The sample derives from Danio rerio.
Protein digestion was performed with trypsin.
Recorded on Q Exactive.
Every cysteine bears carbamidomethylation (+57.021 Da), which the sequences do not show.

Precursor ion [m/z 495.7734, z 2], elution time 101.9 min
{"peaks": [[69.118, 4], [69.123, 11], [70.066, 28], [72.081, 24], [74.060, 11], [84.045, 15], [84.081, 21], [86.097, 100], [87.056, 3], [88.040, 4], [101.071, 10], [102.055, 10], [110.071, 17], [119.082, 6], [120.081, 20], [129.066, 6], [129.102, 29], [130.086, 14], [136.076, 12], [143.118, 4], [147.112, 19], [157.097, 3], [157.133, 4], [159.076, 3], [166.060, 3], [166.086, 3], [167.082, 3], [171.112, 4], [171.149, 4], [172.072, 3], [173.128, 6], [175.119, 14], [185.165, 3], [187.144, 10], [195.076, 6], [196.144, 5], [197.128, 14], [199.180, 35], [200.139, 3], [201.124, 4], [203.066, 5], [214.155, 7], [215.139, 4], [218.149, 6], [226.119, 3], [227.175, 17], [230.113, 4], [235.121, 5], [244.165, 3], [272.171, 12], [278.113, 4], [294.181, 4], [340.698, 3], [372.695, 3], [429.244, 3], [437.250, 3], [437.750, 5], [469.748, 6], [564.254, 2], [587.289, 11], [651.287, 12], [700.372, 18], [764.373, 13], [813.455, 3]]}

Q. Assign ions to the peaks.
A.
  86.097 immonium L/I
  199.180 a2
  700.372 y6-CH4SO
  227.175 b2
  84.045 immonium Q-NH3
  175.119 y1
  764.373 y6
  651.287 y5
  587.289 y5-CH4SO
  101.071 immonium Q
  87.056 immonium N
  813.455 y7-CH4SO
  564.254 y4

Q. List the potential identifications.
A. LLLSNM(ox)QR
Posterior probability: 99%

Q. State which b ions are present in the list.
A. b2.

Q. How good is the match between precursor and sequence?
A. By calculation the m/z is 495.7737, which means an error of -0.6 ppm.

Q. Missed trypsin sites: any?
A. None were missed.

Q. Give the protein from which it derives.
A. Anterior gradient protein 2 homolog (agr2, Q5RZ65), residues 155 to 162.